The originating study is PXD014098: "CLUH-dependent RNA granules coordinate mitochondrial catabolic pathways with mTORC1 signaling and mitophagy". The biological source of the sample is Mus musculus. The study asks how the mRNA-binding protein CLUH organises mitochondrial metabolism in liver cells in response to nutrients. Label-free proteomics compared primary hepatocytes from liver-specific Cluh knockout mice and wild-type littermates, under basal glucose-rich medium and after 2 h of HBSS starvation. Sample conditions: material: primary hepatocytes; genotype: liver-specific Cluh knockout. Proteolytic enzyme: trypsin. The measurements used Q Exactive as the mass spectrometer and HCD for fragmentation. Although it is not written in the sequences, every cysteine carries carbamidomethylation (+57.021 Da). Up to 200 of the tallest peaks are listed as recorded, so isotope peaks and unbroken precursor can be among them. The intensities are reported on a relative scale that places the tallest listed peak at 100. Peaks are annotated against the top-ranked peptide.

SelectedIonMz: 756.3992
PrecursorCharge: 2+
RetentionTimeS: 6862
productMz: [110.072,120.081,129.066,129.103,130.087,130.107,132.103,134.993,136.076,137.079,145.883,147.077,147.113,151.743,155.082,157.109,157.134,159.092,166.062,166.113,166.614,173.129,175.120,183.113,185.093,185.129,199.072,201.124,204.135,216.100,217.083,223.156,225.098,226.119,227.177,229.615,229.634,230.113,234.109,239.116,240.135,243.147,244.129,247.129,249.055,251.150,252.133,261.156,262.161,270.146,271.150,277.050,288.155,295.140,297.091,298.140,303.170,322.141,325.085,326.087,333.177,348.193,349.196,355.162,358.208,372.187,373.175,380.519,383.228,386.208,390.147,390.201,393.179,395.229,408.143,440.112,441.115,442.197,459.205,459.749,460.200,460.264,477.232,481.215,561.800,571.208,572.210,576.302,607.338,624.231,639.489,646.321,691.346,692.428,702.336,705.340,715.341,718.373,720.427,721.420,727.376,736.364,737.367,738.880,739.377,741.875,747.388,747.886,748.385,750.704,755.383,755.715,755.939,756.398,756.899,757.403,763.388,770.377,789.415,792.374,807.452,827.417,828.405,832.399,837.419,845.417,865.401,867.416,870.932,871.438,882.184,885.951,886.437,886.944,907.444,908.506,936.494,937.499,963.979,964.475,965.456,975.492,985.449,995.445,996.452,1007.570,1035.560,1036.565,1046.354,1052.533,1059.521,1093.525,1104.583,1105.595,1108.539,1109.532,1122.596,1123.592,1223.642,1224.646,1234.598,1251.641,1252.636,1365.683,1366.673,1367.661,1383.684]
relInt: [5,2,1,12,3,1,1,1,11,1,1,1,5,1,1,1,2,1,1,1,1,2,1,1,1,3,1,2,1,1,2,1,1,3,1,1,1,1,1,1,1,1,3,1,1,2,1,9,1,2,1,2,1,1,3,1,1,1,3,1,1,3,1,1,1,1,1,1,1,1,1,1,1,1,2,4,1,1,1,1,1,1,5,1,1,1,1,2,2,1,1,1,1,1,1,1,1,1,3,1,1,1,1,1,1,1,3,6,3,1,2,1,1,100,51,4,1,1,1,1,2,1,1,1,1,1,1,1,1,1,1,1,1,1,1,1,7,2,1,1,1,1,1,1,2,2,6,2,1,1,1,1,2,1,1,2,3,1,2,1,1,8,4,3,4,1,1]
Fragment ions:
ion	m/z
y1 +K	147.11
y2 +N	261.16
y3 +E	390.20
y4 +S	477.23
y5 +V	576.30
y6 +E	705.34
y7 +S	792.37
y9 +FL	1052.53
b4	460.26
b5 +F	607.34
b6 +L	720.43
b7 +S	807.45
b8 +E	936.49
b9 +V	1035.56
b10 +S	1122.60
b10++	561.80
b11 +E	1251.64
b12 +N	1365.68
y1-H2O	129.10
y1-NH3	130.09
y2-H2O	243.15
y2-NH3	244.13
y3-H2O	372.19
y3-NH3	373.18
y4-NH3	460.20
b7-H2O++	395.23
b8-H2O++	459.75
b10-H2O	1104.58
b11-NH3	1234.60
a6	692.43
a8	908.51
a9	1007.57
a11	1223.64
parent-H2O++	747.39
parent-NH3++	747.89
parent++	756.40
internal LS-CO	173.13
internal LS-H2O	183.11
internal SE-H2O	199.07
internal LS	201.12
internal SE	217.08
internal FLS	348.19
imm F	120.08
y1-H2O M+1	130.11
y2 M+1	262.16
internal FLS M+1	349.20
parent-NH3++ M+1	748.39
parent++ M+1	756.90
parent++ M+2	757.40
b8 M+1	937.50
b9 M+1	1036.57
b10-H2O M+1	1105.60
b10 M+1	1123.59
a11 M+1	1224.65
b11 M+1	1252.64
Plausible peptides:
#1 RFGVFLSEVSENK (firm)
Share of listed intensity explained: 73%; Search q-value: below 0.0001; Protein: Volume-regulated anion channel subunit LRRC8D (Lrrc8d, Q8BGR2); Residues: 434-446